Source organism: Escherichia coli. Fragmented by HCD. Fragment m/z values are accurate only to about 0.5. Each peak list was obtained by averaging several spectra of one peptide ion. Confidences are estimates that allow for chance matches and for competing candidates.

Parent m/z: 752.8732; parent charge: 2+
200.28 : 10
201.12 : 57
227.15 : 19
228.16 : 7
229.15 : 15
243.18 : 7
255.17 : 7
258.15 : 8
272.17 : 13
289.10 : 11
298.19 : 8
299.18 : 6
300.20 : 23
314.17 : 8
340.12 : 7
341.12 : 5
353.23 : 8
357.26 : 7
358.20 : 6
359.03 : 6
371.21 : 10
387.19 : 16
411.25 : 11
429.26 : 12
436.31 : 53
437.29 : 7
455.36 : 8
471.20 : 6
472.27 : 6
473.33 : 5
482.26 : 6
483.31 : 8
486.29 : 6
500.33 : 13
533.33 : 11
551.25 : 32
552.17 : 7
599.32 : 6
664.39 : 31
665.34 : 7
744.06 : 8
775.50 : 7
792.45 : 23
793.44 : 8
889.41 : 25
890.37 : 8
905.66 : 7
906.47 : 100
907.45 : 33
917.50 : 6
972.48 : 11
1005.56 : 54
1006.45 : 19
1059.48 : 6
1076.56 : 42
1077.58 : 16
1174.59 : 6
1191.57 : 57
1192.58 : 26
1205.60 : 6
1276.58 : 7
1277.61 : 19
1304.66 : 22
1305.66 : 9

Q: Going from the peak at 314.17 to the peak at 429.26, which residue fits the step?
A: That is a gap of 115.09, so it matches aspartate (D) (residue mass 115.03).

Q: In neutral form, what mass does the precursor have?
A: Neutral mass: 1503.732 Da; formula: (m/z − 1.00728) × 2.

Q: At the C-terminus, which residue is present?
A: It is arginine (R).

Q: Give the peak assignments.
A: 906.47 -> y7, 201.12 -> b2, 1191.57 -> y10, 1005.56 -> y8, 436.31 -> y3, 1076.56 -> y9, 907.45 -> y7 iso1, 551.25 -> y4, 664.39 -> y5, 1192.58 -> y10 iso1, 889.41 -> y7-NH3, 792.45 -> y6, 1304.66 -> y11, 1006.45 -> y8 iso1, 1077.58 -> y9 iso1, 500.33 -> b5, 272.17 -> y2-NH3, 429.26 -> b4, 533.33 -> y4-H2O, 289.10 -> y2, 411.25 -> b4-H2O, 1305.66 -> y11 iso1, 890.37 -> y7-NH3 iso1, 744.06 -> precursor-H2O++, 314.17 -> b3, 793.44 -> y6 iso1, 437.29 -> y3 iso1, 552.17 -> y4 iso1, 775.50 -> y6-NH3, 665.34 -> y5 iso1, 482.26 -> b5-H2O, 472.27 -> a5, 1174.59 -> y10-NH3, 599.32 -> b6, 1059.48 -> y9-NH3

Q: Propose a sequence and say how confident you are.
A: AELDAVNQLDFNR [confident, 99%]